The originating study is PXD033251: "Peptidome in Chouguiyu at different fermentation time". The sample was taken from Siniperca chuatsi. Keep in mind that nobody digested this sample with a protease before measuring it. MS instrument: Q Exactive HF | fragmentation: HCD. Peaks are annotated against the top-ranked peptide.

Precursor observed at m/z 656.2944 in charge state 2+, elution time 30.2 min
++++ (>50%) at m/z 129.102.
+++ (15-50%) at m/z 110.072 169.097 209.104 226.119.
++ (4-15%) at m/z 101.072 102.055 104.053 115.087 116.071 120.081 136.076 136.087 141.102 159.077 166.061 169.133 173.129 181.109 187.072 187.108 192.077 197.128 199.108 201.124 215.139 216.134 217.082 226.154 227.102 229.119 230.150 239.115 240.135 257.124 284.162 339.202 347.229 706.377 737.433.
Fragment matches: y2 +HT at 257.124; y1-H2O at 102.055; y2-H2O at 239.115; immonium M at 104.053; immonium H at 110.072
Candidates:
1. DDMEKIWHHT	60%
Neutral mass: 1310.574 Da